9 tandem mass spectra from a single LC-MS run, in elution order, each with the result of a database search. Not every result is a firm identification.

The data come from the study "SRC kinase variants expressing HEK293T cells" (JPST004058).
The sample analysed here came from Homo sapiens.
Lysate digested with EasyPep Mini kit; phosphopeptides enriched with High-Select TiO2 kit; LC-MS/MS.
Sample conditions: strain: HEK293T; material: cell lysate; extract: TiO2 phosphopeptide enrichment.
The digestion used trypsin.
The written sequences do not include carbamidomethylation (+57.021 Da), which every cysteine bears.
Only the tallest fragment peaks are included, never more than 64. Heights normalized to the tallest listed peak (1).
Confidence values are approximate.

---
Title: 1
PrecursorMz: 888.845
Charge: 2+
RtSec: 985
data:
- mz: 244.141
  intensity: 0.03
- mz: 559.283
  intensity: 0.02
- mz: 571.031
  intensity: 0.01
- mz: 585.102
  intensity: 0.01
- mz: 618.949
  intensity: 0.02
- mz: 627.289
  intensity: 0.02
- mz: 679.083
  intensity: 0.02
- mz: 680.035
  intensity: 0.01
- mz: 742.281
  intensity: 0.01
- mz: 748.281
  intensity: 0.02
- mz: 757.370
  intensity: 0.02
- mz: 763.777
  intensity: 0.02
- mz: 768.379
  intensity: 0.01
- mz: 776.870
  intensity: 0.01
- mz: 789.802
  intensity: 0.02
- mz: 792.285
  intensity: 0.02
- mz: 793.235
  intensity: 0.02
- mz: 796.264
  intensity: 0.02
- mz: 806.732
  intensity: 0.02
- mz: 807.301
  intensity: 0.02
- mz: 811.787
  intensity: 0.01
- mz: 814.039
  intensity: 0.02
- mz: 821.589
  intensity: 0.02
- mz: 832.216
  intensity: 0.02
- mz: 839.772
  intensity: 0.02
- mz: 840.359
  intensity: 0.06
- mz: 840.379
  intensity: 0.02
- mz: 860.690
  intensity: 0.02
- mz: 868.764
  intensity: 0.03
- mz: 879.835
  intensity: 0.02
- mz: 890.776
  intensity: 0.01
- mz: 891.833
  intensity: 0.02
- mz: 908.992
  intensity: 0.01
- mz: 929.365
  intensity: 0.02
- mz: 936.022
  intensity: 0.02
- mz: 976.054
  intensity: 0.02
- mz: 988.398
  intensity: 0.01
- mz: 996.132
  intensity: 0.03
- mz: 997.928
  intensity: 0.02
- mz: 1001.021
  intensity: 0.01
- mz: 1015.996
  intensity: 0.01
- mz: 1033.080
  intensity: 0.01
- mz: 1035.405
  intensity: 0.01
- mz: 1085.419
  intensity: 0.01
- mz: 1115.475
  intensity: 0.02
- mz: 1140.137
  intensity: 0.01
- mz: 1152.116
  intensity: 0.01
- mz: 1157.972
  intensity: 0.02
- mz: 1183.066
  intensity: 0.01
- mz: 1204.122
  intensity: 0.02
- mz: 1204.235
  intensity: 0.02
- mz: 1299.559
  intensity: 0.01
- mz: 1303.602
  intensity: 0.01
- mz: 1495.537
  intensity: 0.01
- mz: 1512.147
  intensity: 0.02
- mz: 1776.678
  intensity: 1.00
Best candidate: SRS[+79.9663]TTELDDY[+79.9663]STNK
Confidence: outside chance
Runners-up: SRST[+79.9663]TELDDY[+79.9663]STNK [outside chance]; SRSTT[+79.9663]ELDDY[+79.9663]STNK [outside chance]; S[+79.9663]RSTTELDDY[+79.9663]STNK [outside chance]
Too few site-determining ions to place the modification firmly.
Identified fragments (top candidate): {"precursor": 1776.68, "b2": 244.14, "precursor-18^2": 879.84, "y6": 807.30, "b6": 742.28, "b9": 1085.42, "y8": 1035.41}

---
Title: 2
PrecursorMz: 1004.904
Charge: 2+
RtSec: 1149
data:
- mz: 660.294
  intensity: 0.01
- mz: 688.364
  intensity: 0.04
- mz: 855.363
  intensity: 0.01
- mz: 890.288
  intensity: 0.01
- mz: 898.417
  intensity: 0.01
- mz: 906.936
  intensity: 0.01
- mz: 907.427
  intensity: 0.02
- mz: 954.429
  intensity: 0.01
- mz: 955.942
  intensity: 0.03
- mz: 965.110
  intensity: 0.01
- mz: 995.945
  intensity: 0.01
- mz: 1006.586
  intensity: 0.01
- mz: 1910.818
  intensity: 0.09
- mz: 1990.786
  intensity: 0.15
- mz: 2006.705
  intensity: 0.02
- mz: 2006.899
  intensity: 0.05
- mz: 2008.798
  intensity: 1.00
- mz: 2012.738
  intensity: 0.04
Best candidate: ERESSANNS[+79.9663]VS[+79.9663]PSESLR
Confidence: favoured
Runners-up: ERES[+79.9663]SANNSVS[+79.9663]PSESLR [outside chance]; ERESS[+79.9663]ANNSVS[+79.9663]PSESLR [outside chance]
Too few site-determining ions to place the modification firmly.
Identified fragments (top candidate): {"precursor": 2008.80, "y6": 688.36, "y7": 855.36, "y8": 954.43, "b6": 660.29}

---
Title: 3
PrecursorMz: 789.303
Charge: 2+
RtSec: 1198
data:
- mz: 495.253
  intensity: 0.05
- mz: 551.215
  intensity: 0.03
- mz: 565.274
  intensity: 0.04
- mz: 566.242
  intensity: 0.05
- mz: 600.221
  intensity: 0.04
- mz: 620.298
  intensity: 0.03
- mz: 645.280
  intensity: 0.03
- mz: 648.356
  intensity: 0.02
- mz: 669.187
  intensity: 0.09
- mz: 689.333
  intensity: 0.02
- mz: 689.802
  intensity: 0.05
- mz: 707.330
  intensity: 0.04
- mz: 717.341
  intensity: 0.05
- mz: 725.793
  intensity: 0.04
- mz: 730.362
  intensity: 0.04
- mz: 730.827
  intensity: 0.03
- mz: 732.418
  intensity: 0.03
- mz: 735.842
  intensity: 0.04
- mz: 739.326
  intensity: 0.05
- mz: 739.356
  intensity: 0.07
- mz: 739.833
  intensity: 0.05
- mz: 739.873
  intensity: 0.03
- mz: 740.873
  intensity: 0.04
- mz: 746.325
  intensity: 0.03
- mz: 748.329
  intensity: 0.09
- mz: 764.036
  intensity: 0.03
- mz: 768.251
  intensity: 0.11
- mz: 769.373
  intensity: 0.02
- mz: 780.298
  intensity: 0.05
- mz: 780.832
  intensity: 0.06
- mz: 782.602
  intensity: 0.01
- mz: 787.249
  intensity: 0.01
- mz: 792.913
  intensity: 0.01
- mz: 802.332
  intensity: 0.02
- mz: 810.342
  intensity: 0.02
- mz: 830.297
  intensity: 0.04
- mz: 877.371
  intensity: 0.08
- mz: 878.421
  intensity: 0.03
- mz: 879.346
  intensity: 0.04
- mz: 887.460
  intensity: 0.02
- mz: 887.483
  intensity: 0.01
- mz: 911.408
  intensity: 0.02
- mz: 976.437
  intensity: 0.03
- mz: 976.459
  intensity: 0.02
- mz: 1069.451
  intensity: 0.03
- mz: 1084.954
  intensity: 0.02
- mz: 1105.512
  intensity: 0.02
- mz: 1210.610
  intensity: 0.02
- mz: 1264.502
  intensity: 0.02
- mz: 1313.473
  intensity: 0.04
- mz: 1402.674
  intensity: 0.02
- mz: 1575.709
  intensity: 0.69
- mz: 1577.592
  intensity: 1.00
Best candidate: GAHY[+79.9663]CVPCYENK
Confidence: probable
PTMs: phosphorylation on Y4; Intensity explained: 36%; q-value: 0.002
Identified fragments: {"precursor": 1577.59, "b6": 768.25, "b5": 669.19, "precursor-18^2": 780.30, "y8": 1069.45, "y6": 810.34}

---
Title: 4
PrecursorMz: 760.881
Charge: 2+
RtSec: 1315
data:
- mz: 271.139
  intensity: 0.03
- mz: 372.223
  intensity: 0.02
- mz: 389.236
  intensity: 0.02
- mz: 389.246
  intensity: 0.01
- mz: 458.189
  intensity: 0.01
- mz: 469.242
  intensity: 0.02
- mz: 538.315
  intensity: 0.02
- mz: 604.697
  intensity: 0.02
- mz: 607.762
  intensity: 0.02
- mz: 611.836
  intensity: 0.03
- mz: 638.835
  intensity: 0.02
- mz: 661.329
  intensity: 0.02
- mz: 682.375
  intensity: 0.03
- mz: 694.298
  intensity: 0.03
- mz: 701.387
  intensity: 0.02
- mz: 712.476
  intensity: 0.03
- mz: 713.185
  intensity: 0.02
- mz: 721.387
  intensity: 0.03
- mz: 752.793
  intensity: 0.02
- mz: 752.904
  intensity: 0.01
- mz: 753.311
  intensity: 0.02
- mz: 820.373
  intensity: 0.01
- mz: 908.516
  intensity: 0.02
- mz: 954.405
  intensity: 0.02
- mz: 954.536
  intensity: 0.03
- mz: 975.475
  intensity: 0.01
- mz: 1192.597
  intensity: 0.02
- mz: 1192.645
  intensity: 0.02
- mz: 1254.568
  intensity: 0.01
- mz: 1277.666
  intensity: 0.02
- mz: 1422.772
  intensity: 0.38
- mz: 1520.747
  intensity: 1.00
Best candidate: SIGAAS[+79.9663]PRPQSLEK
Confidence: favoured
Runners-up: S[+79.9663]IGAASPRPQSLEK [outside chance]
Too few site-determining ions to place the modification firmly.
Identified fragments (top candidate): {"precursor": 1520.75, "y12-98^2": 611.84, "y8": 954.54, "b6-98": 469.24, "y6": 701.39, "y3": 389.24, "b13-98^2": 638.84, "b8": 820.37}

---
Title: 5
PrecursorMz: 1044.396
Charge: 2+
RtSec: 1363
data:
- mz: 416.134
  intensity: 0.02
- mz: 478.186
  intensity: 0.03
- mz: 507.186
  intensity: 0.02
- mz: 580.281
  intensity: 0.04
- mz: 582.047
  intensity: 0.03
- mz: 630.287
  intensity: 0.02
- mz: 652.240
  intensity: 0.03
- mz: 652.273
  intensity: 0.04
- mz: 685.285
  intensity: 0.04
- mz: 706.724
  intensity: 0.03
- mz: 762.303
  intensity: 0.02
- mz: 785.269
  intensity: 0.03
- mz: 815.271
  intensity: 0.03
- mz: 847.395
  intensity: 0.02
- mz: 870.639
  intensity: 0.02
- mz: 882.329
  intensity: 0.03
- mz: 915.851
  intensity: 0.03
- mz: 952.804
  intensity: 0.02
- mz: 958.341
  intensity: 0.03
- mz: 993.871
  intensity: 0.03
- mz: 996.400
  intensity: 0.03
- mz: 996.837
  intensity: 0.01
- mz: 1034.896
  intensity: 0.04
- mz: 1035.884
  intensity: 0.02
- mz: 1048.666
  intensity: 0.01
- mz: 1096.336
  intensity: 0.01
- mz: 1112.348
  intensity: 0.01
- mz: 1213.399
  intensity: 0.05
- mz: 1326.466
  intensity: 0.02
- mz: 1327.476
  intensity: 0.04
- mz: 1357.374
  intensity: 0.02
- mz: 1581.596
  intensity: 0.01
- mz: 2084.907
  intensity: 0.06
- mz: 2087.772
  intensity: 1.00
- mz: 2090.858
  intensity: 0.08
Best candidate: TASSCPASLTCDCY[+79.9663]ATDK
Confidence: favoured
Runners-up: TASSCPASLTCDCYAT[+79.9663]DK [outside chance]
Too few site-determining ions to place the modification firmly.
Identified fragments (top candidate): {"precursor": 2087.77, "y9": 1213.40, "y16^2": 958.34, "y17^2": 993.87, "precursor-17^2": 1035.88, "b8": 762.30, "y10": 1326.47, "b5": 507.19, "y8": 1112.35, "y13": 1581.60}

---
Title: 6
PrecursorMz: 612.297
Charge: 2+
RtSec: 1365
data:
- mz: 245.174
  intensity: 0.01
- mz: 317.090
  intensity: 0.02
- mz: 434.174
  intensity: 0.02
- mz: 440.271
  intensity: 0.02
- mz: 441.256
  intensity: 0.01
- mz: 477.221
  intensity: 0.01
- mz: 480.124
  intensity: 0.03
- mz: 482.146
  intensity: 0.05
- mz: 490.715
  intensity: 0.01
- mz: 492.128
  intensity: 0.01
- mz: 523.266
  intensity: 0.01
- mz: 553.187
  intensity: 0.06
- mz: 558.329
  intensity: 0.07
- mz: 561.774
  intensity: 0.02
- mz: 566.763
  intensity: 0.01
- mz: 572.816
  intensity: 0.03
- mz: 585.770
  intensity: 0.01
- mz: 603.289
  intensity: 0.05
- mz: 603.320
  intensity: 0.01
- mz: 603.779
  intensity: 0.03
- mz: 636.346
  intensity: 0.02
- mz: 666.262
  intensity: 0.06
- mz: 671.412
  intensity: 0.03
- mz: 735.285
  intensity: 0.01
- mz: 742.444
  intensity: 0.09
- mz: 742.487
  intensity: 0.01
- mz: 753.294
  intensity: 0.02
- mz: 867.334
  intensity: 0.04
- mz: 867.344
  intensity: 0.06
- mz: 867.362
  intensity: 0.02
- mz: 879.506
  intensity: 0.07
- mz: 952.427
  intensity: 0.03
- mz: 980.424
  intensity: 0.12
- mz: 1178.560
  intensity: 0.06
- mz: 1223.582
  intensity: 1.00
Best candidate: TY[+79.9663]HALSNLPK
Confidence: secure
PTMs: phosphorylation on Y2; Intensity explained: 85%
Identified fragments: {"precursor": 1223.58, "b8": 980.42, "y7": 742.44, "y8": 879.51, "y5": 558.33, "b7": 867.34, "b4": 553.19, "b5": 666.26, "b3": 482.15, "precursor-18^2": 603.29, "y6": 671.41, "a8": 952.43, "precursor-17^2": 603.78, "b7^2": 434.17, "a2": 317.09, "y9^2": 561.77, "b6": 753.29, "b6-18": 735.29, "b8^2": 490.72}

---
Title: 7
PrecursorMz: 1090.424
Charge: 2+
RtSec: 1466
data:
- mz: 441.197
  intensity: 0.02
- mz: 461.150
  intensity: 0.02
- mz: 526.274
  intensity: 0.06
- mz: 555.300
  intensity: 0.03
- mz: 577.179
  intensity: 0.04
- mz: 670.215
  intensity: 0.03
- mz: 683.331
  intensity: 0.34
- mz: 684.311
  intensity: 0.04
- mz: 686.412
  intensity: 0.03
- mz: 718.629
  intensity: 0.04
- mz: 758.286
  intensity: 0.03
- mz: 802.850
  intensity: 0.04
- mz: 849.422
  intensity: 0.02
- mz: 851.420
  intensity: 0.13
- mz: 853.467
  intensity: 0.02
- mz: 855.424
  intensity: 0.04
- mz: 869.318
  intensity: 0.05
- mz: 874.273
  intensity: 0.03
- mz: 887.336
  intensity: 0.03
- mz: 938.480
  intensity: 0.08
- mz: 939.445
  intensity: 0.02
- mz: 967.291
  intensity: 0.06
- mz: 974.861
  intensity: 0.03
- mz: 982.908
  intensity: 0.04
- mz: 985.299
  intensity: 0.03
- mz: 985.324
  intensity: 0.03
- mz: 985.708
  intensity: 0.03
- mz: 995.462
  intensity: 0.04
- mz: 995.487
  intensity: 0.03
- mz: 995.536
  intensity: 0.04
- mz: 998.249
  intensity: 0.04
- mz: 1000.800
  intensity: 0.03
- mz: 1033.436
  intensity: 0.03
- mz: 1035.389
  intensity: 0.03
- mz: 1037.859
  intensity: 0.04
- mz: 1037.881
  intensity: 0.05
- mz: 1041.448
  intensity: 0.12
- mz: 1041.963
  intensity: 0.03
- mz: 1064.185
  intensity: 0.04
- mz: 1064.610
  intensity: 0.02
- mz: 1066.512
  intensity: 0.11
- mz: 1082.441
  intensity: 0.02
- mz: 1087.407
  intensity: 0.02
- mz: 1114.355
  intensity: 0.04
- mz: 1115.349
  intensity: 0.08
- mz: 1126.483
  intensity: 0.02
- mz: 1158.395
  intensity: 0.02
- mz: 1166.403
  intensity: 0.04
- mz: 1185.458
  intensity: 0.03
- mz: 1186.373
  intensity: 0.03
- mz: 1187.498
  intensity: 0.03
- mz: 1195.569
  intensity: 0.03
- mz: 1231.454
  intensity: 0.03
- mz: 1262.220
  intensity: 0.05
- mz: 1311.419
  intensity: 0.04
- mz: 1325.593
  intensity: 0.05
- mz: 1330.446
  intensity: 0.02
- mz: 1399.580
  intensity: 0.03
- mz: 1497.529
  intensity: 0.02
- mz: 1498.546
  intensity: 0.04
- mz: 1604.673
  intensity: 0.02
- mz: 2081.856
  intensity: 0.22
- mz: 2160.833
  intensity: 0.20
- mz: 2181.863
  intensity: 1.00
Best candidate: SEDEDS[+79.9663]LEEAGSPAPGPCPR
Confidence: probable
PTMs: phosphorylation on S6; Intensity explained: 28%; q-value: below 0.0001
Identified fragments: {"y6": 683.33, "y8": 851.42, "precursor-98^2": 1041.45, "y11": 1066.51, "b8-18": 967.29, "b9": 1114.36, "y15^2": 802.85, "b12-18": 1311.42, "y10": 995.46, "b8": 985.30, "b12-98": 1231.45, "y12": 1195.57, "b7-98": 758.29, "b8-98": 887.34, "b4": 461.15, "y15": 1604.67, "b14": 1497.53, "b10-98": 1087.41}

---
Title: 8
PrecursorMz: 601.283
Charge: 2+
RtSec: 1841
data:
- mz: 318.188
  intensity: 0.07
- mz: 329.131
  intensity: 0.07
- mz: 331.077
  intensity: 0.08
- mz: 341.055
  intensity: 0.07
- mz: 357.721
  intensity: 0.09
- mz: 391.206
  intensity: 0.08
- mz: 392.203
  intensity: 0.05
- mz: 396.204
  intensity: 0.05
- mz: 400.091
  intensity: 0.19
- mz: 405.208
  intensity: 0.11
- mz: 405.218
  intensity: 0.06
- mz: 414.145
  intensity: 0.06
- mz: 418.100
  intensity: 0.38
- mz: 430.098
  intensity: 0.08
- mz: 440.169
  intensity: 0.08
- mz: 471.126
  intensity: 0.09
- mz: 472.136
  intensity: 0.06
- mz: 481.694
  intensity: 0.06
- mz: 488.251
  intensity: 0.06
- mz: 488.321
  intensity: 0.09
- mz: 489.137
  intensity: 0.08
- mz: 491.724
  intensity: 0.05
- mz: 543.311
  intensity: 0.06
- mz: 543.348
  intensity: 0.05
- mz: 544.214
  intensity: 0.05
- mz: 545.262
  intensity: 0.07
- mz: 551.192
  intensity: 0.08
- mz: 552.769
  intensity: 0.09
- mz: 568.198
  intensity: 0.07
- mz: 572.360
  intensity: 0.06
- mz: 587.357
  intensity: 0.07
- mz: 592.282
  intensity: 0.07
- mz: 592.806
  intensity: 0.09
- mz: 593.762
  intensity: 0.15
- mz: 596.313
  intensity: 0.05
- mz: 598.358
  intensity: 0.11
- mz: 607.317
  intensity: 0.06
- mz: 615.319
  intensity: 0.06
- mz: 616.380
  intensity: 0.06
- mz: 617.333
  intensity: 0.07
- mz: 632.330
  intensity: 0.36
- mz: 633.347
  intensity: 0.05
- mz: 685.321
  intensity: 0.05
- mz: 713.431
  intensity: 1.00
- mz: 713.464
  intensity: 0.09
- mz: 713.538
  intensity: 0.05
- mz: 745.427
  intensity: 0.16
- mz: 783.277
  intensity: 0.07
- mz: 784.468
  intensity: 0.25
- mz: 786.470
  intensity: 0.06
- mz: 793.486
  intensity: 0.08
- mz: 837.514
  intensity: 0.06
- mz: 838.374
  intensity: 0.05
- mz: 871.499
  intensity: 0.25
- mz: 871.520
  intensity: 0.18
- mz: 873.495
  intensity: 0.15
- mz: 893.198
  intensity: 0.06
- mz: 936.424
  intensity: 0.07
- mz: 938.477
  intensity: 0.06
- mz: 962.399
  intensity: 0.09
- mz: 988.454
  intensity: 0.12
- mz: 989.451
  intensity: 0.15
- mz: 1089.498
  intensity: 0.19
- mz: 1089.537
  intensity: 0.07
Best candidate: SY[+79.9663]SAPQSLLR
Confidence: secure
PTMs: phosphorylation on Y2; Intensity explained: 37%
Identified fragments: {"y6": 713.43, "b3": 418.10, "y7": 784.47, "y8": 871.50, "b3-18": 400.09, "y5-18": 598.36, "b4-18": 471.13, "y4": 488.32, "b4": 489.14, "precursor-18^2": 592.28, "b7-18": 783.28, "y5": 616.38}

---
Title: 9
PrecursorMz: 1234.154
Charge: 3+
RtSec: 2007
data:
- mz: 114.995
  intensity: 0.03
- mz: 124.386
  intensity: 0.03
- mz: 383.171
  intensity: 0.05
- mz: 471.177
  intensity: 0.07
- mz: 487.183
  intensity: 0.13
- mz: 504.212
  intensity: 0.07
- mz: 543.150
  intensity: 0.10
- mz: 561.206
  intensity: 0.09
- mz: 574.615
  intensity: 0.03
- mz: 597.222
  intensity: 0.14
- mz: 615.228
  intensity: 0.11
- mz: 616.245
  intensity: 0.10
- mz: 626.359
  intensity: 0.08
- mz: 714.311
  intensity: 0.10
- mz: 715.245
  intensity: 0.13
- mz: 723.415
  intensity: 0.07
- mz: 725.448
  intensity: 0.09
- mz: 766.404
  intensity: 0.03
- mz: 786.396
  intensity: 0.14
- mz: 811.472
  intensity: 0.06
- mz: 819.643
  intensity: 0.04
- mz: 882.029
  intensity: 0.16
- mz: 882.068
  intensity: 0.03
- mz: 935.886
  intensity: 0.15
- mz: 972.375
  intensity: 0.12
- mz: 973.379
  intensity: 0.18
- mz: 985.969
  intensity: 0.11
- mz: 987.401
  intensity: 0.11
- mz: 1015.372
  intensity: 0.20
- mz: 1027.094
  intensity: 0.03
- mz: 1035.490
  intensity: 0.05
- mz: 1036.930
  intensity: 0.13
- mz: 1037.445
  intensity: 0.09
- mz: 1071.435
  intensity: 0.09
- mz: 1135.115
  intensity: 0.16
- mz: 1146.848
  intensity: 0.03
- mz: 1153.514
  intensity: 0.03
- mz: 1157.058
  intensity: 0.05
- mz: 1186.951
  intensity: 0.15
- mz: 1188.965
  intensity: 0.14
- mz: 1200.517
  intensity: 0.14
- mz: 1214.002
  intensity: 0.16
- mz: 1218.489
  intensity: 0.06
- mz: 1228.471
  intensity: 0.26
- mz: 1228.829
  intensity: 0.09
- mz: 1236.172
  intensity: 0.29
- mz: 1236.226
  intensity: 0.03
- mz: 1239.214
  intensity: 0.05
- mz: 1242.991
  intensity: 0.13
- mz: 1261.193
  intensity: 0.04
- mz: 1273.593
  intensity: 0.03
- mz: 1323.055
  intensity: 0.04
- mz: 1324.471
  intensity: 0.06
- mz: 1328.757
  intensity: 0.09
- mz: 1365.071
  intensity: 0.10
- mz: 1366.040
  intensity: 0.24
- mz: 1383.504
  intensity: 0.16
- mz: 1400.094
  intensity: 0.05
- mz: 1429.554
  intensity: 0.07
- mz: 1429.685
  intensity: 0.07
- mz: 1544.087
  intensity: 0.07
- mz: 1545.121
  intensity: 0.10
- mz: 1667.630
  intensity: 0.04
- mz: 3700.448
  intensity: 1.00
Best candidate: [-17.0265]-QGSGSSQPMEVQEGY[+79.9663]GFGSGDDPY[+79.9663]SSAEPHVSGVK
Confidence: favoured
Identified fragments: {"precursor": 3700.45, "precursor-17^3": 1228.47, "y22^2": 1186.95, "b7-18": 597.22, "b6": 487.18, "y20^2": 1036.93, "b10": 972.38, "b7": 615.23, "DPY[+79.9663]S internal": 543.15, "PMEVQE internal": 714.31, "b11": 1071.44, "y6": 626.36, "y7": 723.42, "y26^2": 1429.55, "b16-18": 1667.63}